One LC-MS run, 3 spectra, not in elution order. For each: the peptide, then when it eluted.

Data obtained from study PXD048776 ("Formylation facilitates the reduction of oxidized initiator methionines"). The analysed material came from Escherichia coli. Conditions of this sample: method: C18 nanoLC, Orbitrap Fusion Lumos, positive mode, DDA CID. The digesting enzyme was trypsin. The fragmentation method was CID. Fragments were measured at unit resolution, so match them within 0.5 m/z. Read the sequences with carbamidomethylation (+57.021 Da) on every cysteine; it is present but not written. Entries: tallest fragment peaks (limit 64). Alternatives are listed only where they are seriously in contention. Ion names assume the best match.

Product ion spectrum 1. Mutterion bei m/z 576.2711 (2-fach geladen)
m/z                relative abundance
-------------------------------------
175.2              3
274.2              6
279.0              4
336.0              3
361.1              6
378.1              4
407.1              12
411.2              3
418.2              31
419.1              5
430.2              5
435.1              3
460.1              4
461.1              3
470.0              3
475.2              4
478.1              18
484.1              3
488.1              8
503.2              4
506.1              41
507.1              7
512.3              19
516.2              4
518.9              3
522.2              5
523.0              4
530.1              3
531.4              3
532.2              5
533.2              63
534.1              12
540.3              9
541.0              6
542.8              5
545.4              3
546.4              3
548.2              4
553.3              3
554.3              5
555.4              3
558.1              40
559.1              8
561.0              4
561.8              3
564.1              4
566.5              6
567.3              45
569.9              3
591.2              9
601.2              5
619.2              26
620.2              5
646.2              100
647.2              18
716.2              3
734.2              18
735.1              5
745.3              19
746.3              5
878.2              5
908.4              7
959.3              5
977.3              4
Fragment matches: {"646.2": "y6", "533.2": "y5", "567.3": "precursor-H2O²⁺", "506.1": "b5", "418.2": "y4", "619.2": "b6", "512.3": "y9²⁺", "745.3": "y7", "734.2": "b7", "478.1": "a5", "647.2": "y6 isotope", "407.1": "b4", "534.1": "y5 isotope", "591.2": "a6", "488.1": "b5-H2O", "908.4": "y8", "507.1": "b5 isotope", "361.1": "y3", "274.2": "y2", "419.1": "y4 isotope", "746.3": "y7 isotope", "601.2": "b6-H2O", "959.3": "b10-H2O", "735.1": "b7 isotope", "878.2": "b9", "620.2": "b6 isotope", "977.3": "b10", "516.2": "y5-NH3", "716.2": "b7-H2O", "175.2": "y1"}
Leading candidate: AGDM[Dioxidation]VIDGSVR (prob. 0.90)
RT: 36.6 min

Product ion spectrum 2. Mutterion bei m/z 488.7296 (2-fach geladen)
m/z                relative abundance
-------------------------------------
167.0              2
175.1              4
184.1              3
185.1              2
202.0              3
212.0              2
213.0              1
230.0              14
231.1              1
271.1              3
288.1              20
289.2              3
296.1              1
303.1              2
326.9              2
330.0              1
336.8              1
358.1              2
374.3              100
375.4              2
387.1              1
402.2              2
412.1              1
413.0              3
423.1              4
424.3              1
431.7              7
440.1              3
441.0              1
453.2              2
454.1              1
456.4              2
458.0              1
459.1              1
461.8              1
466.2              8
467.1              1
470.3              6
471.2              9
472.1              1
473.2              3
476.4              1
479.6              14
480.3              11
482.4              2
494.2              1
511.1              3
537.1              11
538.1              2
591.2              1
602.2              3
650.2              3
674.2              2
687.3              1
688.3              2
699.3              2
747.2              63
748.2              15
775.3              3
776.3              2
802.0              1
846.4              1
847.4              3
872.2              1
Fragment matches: {"374.3": "y6²⁺", "747.2": "y6", "748.2": "y6 isotope", "230.0": "b2", "479.6": "precursor-H2O²⁺", "537.1": "y4", "466.2": "y3", "431.7": "y7²⁺", "423.1": "b4-NH3", "175.1": "y1", "511.1": "b5", "202.0": "a2", "440.1": "b4", "650.2": "y5", "538.1": "y4 isotope", "303.1": "y2", "212.0": "b2-H2O", "467.1": "y3 isotope"}
Leading candidate: NDPLAM[Dioxidation]QR (prob. 0.90)
RT: 29.2 min

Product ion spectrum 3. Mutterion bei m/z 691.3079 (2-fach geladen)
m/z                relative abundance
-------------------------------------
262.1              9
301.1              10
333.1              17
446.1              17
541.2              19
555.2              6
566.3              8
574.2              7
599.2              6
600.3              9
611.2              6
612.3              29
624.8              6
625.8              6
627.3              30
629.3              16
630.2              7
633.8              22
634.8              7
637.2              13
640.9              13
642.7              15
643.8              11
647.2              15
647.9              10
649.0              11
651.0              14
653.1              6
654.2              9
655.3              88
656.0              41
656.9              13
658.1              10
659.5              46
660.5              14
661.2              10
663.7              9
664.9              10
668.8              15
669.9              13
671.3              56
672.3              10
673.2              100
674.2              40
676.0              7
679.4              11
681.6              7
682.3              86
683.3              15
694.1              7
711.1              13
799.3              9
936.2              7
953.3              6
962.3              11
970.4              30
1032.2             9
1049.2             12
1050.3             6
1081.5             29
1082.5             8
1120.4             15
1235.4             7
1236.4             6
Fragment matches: {"682.3": "precursor-H2O²⁺", "671.3": "y6", "612.3": "y10²⁺", "446.1": "y4", "333.1": "y3", "1120.4": "b10", "640.9": "y11²⁺", "711.1": "b6", "1049.2": "b9", "962.3": "y8", "672.3": "y6 isotope", "262.1": "y2", "799.3": "y7", "1032.2": "b9-NH3", "566.3": "b5-NH3", "936.2": "b8", "574.2": "y5", "1235.4": "b11", "694.1": "b6-NH3", "1236.4": "b11 isotope", "653.1": "y6-H2O", "1050.3": "b9 isotope"}
Leading candidate: TGNM[Oxidation]M[Dioxidation]QPQLADK (prob. 0.90)
RT: 26.0 min